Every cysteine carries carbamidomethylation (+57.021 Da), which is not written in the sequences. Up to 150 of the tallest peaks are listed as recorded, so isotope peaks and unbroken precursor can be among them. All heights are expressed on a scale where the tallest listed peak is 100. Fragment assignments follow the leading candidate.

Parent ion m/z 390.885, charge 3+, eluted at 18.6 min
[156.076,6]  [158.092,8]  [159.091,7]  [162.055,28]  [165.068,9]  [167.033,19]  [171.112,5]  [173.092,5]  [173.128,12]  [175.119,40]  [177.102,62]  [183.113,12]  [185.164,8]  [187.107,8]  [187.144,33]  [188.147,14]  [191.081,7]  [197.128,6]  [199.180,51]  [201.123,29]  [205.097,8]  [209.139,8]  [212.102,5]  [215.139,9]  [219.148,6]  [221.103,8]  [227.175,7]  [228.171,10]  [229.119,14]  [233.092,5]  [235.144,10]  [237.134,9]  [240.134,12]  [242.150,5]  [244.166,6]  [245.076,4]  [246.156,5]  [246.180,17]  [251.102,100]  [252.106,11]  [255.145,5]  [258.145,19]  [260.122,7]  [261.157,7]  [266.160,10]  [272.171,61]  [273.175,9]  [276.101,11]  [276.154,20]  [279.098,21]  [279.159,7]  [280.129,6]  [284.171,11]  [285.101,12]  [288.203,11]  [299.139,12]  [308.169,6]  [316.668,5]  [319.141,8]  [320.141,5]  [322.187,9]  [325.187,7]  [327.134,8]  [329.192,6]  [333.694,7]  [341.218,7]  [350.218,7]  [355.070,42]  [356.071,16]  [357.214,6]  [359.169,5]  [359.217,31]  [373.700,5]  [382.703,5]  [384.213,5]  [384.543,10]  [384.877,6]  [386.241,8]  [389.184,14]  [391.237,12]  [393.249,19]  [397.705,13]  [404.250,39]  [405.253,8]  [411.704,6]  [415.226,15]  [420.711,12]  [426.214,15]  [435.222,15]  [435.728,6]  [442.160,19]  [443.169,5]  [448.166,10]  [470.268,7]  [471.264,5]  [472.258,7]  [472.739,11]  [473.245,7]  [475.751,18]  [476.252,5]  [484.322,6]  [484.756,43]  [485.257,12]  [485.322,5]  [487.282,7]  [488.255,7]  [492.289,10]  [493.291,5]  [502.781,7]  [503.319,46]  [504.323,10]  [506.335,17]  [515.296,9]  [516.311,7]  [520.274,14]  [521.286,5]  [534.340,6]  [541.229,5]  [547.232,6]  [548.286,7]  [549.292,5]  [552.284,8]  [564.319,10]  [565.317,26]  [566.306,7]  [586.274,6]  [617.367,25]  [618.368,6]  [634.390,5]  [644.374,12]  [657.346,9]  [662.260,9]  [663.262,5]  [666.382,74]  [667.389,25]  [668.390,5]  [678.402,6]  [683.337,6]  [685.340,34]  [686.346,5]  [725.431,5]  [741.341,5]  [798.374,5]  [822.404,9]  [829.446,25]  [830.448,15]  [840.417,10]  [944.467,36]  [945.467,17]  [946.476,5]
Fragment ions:
- 199.180: a(2)
- 227.175: b(2)
- 258.145: y(2)-18
- 276.154: y(2)
- 333.694: y(5)^2
- 357.214: internal VKE
- 386.241: y(3)-18
- 404.250: y(3)
- 405.253: y(3) isotope
- 415.226: y(6)^2
- 442.160: internal DYY
- 472.739: y(7)^2
- 503.319: y(4)
- 504.323: y(4) isotope
- 520.274: y(8)-18^2
- 541.229: internal DYYV
- 666.382: y(5)
- 667.389: y(5) isotope
- 668.390: y(5) 2nd isotope
- 829.446: y(6)
- 830.448: y(6) isotope
- 944.467: y(7)
- 945.467: y(7) isotope
- 946.476: y(7) 2nd isotope
Potential peptides:
1. LIDYYVKEK | 99%
Modifications: none
Elemental formula: C56H87N11O16
Calculated mass: 1169.6332 Da
Matched intensity: 24%
Backbone bonds with an ion: 6 of 8

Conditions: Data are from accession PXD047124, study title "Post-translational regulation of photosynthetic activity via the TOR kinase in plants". Sample organism: Nicotiana benthamiana. The study asks how TOR kinase regulates the chloroplast ppGpp synthase RSH3. Proteomic runs in Nicotiana benthamiana leaves test proximity labelling of proteins by TurboID-LST8 against a TurboID-YFP control (with or without co-expressed RSH3-GFP, 30 min or 2 h biotin). They also map phosphosites on immunoprecipitated RSH3 N-terminal region-GFP after TOR inhibition with AZD-8055 or a mock control. Cleaved with trypsin. MS instrument: Q Exactive | fragmentation: HCD.